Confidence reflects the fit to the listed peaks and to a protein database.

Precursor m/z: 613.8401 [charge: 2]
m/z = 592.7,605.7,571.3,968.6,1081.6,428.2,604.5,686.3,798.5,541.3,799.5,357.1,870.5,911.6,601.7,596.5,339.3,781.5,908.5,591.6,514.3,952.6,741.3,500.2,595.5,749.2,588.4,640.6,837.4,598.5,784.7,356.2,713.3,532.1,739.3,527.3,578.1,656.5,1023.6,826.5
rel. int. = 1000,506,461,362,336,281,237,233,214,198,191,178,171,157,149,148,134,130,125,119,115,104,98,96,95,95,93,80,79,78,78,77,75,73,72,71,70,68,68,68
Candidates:
* (carb)-LSIAIDGPAAAGK (85%)
Mass error: -0.8 ppm | Intensity explained: 39% | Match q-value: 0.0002 | Protein match: Cytidylate kinase (cmk, P38493) | Organism: Bacillus subtilis | Neutral mass: 1225.666 Da
Annotation:
b(3)-H2O: 339.3
b(3): 357.1
b(4): 428.2
y(6): 514.3
b(5): 541.3
y(7): 571.3
parent-NH3^2: 605.7
b(6): 656.5
y(8): 686.3
b(7): 713.3
y(9)-H2O: 781.5
y(10): 870.5
b(10): 952.6
b(11): 1023.6

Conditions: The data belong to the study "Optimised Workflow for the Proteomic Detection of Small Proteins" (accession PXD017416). Sample species: Bacillus subtilis subsp. subtilis str. 168. It compares small protein enrichment on small-pore solid phase material, alternative proteases to trypsin (Lys-C, Arg-C, chymotrypsin) and a proteogenomic search database, and applies the protocol to cells grown under 14 conditions. Experimental condition: strain: 168 trp+; material: cells; extract: Lys-C digest; method: LTQ Orbitrap Elite, CID. Proteins were digested with trypsin. The data were collected using CID fragmentation. The fragment scans are low resolution (about ±0.5 m/z).